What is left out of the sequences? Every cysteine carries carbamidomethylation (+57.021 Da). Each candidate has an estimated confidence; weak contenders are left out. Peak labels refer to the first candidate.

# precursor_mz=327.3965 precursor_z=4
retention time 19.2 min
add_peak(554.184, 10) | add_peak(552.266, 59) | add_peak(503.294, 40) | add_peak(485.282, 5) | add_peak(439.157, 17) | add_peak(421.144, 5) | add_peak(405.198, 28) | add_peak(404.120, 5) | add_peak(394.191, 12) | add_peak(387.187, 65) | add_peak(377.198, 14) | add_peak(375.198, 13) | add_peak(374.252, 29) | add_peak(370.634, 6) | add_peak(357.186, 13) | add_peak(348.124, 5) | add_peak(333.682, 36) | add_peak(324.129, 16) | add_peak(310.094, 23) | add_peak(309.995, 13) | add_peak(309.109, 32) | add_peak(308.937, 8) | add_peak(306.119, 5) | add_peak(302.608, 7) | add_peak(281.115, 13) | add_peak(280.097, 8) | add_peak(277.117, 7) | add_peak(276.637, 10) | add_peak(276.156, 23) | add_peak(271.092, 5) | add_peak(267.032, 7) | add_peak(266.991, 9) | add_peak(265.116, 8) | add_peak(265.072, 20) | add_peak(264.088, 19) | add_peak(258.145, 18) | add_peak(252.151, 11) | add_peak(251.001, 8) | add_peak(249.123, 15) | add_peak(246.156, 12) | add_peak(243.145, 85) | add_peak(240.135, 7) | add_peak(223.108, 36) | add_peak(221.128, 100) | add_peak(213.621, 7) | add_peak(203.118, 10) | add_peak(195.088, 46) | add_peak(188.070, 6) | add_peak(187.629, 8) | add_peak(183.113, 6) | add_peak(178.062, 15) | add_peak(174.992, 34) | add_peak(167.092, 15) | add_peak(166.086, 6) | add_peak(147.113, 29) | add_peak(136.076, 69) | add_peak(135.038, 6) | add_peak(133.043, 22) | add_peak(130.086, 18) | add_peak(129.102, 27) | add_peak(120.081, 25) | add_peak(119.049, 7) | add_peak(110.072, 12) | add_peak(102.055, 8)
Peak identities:
imm E 102.06
imm H 110.07
y1-H2O+ 129.10
y1-NH3+ 130.09
imm Y 136.08
y1+ 147.11
a2+ 167.09
y3++ 187.63
b2+ 195.09
y4-H2O++ 243.15
y4++ 252.15
b3-H2O+ 306.12
b3+ 324.13
y5++ 333.68
EAR internal 357.19
y3+ 374.25
y6++ 377.20
b4-H2O+ 421.14
b4+ 439.16
y4-H2O+ 485.28
y4+ 503.29
b5+ 554.18
Best candidate: GHEDDSYEARK
Posterior probability: 99%
Could also be: none found
Modifications: none | Molecular formula: C53H79N17O22 | Monoisotopic mass: 1305.5586 Da | Bond coverage: 8 of 10 | Protein match: Activity-dependent neuroprotector homeobox protein (ADNP, Q9H2P0) | Location: 758-768 | Observed mass: 1305.557 Da

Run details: Sample species: Homo sapiens. Sample conditions: material: colorectal tissue, microdissected cells (FFPE); clinical group: adenoma. Peptides were generated by digestion with trypsin. Fragmentation was carried out by HCD.